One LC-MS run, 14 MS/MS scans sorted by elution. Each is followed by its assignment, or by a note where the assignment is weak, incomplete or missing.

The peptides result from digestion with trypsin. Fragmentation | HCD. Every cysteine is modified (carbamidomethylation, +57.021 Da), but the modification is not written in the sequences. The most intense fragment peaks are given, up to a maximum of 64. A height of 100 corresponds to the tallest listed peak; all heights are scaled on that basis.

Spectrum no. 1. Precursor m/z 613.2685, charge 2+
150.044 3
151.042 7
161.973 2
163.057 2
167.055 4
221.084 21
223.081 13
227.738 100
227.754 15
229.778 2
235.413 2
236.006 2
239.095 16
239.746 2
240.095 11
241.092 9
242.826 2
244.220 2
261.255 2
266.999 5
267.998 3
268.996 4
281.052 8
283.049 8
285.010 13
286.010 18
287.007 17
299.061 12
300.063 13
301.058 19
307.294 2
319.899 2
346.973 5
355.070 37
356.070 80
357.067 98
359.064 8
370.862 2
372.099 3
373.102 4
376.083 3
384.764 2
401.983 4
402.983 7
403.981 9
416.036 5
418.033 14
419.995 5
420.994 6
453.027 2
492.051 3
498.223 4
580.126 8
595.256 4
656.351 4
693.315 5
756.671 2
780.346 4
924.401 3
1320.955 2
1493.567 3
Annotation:
- y11++, 498.223
- y7, 693.315
- y8, 780.346
- y10, 924.401
Interpretation: ETAGSSGSTSEGR
ID confidence: 0.90

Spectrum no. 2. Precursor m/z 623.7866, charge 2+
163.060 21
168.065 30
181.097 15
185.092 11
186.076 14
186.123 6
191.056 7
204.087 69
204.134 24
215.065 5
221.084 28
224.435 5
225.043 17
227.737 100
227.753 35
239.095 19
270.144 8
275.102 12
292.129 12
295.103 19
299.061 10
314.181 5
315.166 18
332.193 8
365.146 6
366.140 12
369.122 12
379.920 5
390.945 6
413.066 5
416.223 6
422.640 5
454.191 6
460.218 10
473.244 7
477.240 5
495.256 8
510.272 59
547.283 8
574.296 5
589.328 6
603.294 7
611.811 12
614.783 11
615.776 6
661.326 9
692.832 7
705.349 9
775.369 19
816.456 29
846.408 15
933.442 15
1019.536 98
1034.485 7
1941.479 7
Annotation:
- a2, 185.092
- y4, 416.223
- b5-H2O, 454.191
- y5, 473.244
- y6, 574.296
- p-H2O++, 614.783
- y7, 661.326
- y8, 775.369
- y9, 846.408
- y10, 933.442
- y11, 1034.485
Interpretation: DPTSANSTGPSGR
ID confidence: 0.90

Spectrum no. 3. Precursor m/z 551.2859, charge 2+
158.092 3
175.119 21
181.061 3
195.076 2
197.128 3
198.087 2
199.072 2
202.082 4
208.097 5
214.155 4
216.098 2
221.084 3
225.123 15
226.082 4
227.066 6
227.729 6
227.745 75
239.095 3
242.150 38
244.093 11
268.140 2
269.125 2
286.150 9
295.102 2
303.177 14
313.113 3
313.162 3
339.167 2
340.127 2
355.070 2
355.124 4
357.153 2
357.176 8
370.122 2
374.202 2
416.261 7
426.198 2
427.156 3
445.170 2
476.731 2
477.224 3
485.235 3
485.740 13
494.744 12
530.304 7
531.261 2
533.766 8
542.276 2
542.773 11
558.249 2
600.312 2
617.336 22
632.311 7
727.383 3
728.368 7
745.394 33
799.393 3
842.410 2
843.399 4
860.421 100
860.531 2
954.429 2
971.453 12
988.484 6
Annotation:
- y1-NH3, 158.092
- y1, 175.119
- internal-QS-H2O, 198.087
- internal-SN, 202.082
- a2, 214.155
- internal-QS, 216.098
- b2-NH3, 225.123
- b2, 242.150
- internal-QD, 244.093
- y2-NH3, 286.150
- y2, 303.177
- b3-H2O, 339.167
- b3, 357.176
- y3, 416.261
- internal-DQSN, 445.170
- b4, 485.235
- y8-H2O++, 485.740
- y8++, 494.744
- y4, 530.304
- p-H2O++, 542.276
- p-NH3++, 542.773
- y5-NH3, 600.312
- y5, 617.336
- y6-H2O, 727.383
- y6-NH3, 728.368
- y6, 745.394
- b7, 799.393
- y7-H2O, 842.410
- y7-NH3, 843.399
- y7, 860.421
- y8-NH3, 971.453
- y8, 988.484
Interpretation: LQDQSNIQR
ID confidence: 0.99

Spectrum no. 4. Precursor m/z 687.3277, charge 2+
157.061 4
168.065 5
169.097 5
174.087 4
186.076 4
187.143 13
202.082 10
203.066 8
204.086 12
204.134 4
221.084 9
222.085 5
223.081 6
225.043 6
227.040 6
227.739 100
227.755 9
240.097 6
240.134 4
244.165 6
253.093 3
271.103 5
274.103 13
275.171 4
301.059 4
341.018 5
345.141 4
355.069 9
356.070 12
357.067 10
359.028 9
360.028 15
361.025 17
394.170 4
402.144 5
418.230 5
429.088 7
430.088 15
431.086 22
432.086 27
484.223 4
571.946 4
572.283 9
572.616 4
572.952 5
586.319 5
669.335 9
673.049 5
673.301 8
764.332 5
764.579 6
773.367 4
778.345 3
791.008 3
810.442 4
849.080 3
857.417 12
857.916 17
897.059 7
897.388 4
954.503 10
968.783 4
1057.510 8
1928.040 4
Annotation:
- a2, 174.087
- b2, 202.082
- y2, 244.165
- b3-H2O, 271.103
- b4-H2O, 402.144
- y7, 810.442
- y9, 954.503
Interpretation: NSSMGSPVNQQPK
ID confidence: 0.90

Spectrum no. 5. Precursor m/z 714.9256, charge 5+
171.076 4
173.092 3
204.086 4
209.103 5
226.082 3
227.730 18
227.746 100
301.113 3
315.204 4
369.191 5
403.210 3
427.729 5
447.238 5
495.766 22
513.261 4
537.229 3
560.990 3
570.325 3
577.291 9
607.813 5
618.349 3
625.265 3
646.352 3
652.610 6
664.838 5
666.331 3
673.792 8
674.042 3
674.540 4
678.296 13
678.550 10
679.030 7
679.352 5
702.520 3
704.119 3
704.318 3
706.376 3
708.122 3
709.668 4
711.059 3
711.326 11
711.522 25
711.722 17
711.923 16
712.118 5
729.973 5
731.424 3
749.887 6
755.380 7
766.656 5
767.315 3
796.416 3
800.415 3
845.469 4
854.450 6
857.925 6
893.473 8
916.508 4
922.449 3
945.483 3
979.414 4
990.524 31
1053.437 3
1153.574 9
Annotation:
- y5, 618.349
- p-H2O^5, 711.326
- p-NH3^5, 711.522
- p-NH3^5 M+1, 711.722
- p-NH3^5 M+2, 711.923
- p-NH3^5 M+3, 712.118
- y6, 731.424
- y7, 845.469
- y8, 916.508
Interpretation: EQHQHSDLDSNQTHSAGTMTSSSSTANIDDLKK
ID confidence: 0.60
Next best: none of these (0.40)

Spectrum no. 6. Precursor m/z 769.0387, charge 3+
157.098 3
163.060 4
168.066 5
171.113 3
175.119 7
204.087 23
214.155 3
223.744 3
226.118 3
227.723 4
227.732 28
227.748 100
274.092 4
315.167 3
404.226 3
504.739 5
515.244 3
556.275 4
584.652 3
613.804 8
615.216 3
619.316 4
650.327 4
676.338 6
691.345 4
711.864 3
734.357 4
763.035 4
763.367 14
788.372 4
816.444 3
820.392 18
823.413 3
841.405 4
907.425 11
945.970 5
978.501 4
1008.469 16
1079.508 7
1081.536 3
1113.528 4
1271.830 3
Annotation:
- y1, 175.119
- a2, 214.155
- internal-SNL, 315.167
- y4, 404.226
- y11++, 504.739
- b5, 556.275
- y6, 619.316
- y7, 676.338
- p-H2O+++, 763.035
- y8, 763.367
- y17-H2O++, 788.372
- y9, 820.392
- y10, 907.425
- y11, 1008.469
- y12, 1079.508
- b11, 1113.528
Interpretation: QLEGQGVAESNLATSGSGQSSAAR
ID confidence: 0.90

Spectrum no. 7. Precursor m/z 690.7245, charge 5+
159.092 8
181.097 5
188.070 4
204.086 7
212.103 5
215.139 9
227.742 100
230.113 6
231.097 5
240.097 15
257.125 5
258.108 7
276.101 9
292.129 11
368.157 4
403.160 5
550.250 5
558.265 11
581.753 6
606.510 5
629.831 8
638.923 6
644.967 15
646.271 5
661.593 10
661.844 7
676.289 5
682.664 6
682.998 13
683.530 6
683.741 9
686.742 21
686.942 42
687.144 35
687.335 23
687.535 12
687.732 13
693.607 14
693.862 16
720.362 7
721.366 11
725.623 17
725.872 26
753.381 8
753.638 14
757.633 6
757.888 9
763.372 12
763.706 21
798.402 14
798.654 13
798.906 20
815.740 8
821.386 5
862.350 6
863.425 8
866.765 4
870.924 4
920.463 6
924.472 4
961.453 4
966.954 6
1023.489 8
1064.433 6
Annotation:
- y11++, 558.265
- b12++, 581.753
- y18+++, 644.967
- b13++, 646.271
- b6, 676.289
- y19+++, 682.664
- y19+++ M+1, 682.998
- y20+++, 720.362
- y21+++, 763.372
- y21+++ M+1, 763.706
- b8, 862.350
- y25+++, 863.425
- y9, 961.453
- y18++, 966.954
- y19++, 1023.489
Interpretation: SREESSGEGSGVEILANRPYTDGPGGNGQYTHK
ID confidence: 0.90

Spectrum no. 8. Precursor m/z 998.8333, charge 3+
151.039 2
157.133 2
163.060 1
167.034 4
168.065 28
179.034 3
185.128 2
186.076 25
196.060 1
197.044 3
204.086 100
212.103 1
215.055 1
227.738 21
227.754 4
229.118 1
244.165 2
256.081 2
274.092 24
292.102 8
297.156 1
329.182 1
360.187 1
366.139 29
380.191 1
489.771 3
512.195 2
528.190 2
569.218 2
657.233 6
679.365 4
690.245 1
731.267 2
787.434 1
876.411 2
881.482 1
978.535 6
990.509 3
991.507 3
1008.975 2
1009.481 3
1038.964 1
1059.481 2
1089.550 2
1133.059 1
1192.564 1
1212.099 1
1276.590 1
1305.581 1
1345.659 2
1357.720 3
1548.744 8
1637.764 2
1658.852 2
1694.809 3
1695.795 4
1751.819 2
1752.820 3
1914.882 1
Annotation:
- a2, 157.133
- b2, 185.128
- y9++, 489.771
- y13++, 679.365
- y8, 881.482
- y9, 978.535
- b21++, 1008.975
- b21++ M+1, 1009.481
- y20++, 1089.550
- y21++, 1133.059
- y23++, 1212.099
- y13, 1357.720
- b17, 1637.764
Interpretation: AIASASASASGPCIHQQPPGQPPPPQLSSR
ID confidence: 0.60
Next best: none of these (0.40)

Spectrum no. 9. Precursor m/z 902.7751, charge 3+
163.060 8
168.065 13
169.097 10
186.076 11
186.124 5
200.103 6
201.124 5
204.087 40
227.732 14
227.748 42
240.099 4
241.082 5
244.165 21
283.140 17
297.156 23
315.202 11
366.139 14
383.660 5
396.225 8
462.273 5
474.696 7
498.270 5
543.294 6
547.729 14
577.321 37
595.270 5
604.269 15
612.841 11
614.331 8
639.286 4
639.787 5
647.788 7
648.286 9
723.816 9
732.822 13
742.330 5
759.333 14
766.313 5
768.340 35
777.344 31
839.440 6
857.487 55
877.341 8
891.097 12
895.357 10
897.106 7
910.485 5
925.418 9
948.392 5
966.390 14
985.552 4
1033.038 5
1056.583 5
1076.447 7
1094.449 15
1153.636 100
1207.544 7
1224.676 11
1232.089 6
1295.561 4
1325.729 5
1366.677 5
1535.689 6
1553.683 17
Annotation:
- internal-AP, 169.097
- internal-QA, 200.103
- internal-LS, 201.124
- b2-H2O, 241.082
- y2, 244.165
- internal-QPG, 283.140
- internal-PAQ, 297.156
- y3, 315.202
- internal-PGQL, 396.225
- y4, 462.273
- b10-H2O++, 474.696
- internal-PGQLF, 543.294
- b11++, 547.729
- y11++, 577.321
- b12-H2O++, 595.270
- b12++, 604.269
- y12++, 612.841
- internal-PGQLFA, 614.331
- b13++, 647.788
- b13++ M+1, 648.286
- b15-H2O++, 732.822
- b16-H2O++, 768.340
- b16++, 777.344
- y8, 857.487
- b9-H2O, 877.341
- b9, 895.357
- p-NH3+++, 897.106
- b19++, 925.418
- b10, 966.390
- y9, 985.552
- y10, 1056.583
- b11-H2O, 1076.447
- b11, 1094.449
- y11, 1153.636
- b12, 1207.544
- y12, 1224.676
- b25++, 1232.089
- y13, 1325.729
- b16, 1553.683
Interpretation: EEEAHGGGQAQLSSTAPAQPGQLFAPK
ID confidence: 0.99

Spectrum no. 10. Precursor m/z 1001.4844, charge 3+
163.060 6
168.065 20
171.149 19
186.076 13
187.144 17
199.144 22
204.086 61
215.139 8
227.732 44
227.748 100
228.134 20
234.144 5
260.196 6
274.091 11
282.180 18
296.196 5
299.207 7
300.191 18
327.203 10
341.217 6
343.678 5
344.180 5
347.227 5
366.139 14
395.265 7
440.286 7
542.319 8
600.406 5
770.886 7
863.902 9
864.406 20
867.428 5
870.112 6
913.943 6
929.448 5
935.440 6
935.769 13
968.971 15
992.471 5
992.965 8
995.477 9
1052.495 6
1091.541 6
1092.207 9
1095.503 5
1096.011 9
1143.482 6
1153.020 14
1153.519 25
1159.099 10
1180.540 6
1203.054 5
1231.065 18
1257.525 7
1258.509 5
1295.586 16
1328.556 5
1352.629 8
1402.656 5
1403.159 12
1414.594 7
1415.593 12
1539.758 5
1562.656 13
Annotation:
- a2, 171.149
- b2, 199.144
- y2, 260.196
- b3-H2O, 282.180
- b3, 300.191
- internal-LQV, 341.217
- internal-TIE, 344.180
- b4-H2O, 395.265
- b5, 542.319
- y5, 600.406
- y16++, 929.448
- y25+++, 935.440
- y25+++ M+1, 935.769
- p-H2O+++, 995.477
- y19++, 1095.503
- y19++ M+1, 1096.011
- y20++, 1153.020
- y20++ M+1, 1153.519
- y22++, 1231.065
- y23++, 1295.586
- y25++, 1402.656
- y25++ M+1, 1403.159
Interpretation: VVTIEGVDSNMCCGTHVNNLSDLQVIK
ID confidence: 0.90
Further peaks fit a co-eluting peptide: GGLVLFSANSNSSCMELSK/2 at m/z 1000.98, with b3 228.134, y2 234.144, b4 327.203, y3 347.227, b5 440.286, y13 1414.594

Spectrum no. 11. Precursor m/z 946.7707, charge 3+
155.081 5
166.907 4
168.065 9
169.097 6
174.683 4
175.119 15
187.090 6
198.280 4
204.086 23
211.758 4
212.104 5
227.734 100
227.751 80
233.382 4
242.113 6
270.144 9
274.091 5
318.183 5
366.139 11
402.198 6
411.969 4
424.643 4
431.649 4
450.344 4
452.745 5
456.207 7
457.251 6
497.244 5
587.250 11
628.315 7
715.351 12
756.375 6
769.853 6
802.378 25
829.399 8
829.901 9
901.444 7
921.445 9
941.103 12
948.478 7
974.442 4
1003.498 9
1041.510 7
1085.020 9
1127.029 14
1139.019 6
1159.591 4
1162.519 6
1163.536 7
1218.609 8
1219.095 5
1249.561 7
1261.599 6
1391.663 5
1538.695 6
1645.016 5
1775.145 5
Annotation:
- y1, 175.119
- internal-GPG, 212.104
- internal-PAT, 270.144
- internal-VFA, 318.183
- y4, 457.251
- y5-NH3, 497.244
- b6, 587.250
- y6, 628.315
- y7, 715.351
- y15++, 769.853
- y8, 802.378
- y9, 901.444
- p-NH3+++, 941.103
- y11, 1162.519
- y12, 1249.561
- y15, 1538.695
Interpretation: ADMPATPNFQQVFAASCTVSSNGPGQR
ID confidence: 0.90

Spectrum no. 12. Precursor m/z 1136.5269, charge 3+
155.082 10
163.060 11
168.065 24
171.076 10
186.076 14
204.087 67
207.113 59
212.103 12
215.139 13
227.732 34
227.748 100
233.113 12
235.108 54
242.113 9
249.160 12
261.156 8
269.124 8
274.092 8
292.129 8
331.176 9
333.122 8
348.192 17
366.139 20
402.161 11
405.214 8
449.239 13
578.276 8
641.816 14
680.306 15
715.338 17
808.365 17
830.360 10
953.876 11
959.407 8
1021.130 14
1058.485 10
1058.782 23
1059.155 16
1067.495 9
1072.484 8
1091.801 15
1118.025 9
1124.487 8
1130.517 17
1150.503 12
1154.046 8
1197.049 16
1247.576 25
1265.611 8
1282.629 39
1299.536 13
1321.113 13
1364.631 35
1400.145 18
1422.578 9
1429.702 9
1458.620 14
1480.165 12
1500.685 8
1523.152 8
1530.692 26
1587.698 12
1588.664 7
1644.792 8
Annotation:
- a2, 207.113
- internal-IT, 215.139
- b2, 235.108
- y2, 261.156
- internal-TCA, 333.122
- b3, 348.192
- b4, 449.239
- y5, 578.276
- y11++, 641.816
- b6, 680.306
- y6, 715.338
- y7, 830.360
- y8, 959.407
- y19-H2O++, 1058.485
- y19++, 1067.495
- y9, 1072.484
- y20++, 1118.025
- p-H2O+++, 1130.517
- y22++, 1197.049
- y23++, 1247.576
- y11-NH3, 1265.611
- y11, 1282.629
- y24++, 1321.113
- y25++, 1364.631
- y26++, 1400.145
- y12, 1429.702
- y27++, 1480.165
- b28-H2O++, 1500.685
- y28++, 1530.692
- y14, 1644.792
Interpretation: AYITCASFTSATESTTANTFPLLEDHTSENK
ID confidence: 0.99

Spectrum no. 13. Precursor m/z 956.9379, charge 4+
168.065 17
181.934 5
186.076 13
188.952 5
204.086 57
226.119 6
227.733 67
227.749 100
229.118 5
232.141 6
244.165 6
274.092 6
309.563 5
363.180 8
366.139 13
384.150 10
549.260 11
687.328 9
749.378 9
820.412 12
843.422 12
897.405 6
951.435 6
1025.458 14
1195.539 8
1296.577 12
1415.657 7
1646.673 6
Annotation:
- b2, 229.118
- y2, 232.141
- y3, 363.180
- internal-PDGN, 384.150
- y4, 549.260
- b7, 687.328
- y6, 749.378
- y7, 820.412
- b9, 843.422
- y19++, 1025.458
- y10, 1195.539
- y11, 1296.577
Interpretation: DITSQAAGVLAQSSTSEEPDGNPSSVTSCQASLWMGR
ID confidence: 0.90

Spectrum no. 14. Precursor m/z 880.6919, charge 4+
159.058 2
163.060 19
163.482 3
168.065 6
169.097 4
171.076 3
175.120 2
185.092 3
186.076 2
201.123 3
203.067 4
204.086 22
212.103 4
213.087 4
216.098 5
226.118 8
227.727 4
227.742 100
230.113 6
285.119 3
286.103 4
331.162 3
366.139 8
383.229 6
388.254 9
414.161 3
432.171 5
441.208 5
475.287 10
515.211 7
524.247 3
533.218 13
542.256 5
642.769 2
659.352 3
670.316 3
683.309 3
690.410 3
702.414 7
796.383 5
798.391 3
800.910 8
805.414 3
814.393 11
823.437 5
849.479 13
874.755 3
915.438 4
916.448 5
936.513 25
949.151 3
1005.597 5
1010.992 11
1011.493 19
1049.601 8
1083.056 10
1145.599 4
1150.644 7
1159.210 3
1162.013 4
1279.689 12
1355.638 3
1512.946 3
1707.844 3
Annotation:
- b2, 203.067
- internal-SGA, 216.098
- b3-H2O, 286.103
- internal-TQT, 331.162
- internal-TPAI, 383.229
- y4, 388.254
- b4-H2O, 414.161
- b4, 432.171
- internal-PQSQ, 441.208
- y5, 475.287
- b5-H2O, 515.211
- b5, 533.218
- internal-PAATNS, 542.256
- y7, 702.414
- b8-H2O, 796.383
- b8, 814.393
- y8, 849.479
- b9, 915.438
- b9 M+1, 916.448
- y9, 936.513
- y10, 1049.601
- y22++, 1083.056
- y11, 1150.644
- y12, 1279.689
- b13, 1355.638
Interpretation: DSTQTPAITPQSQPAATNSSASVETLSFNLSGALK
ID confidence: 0.90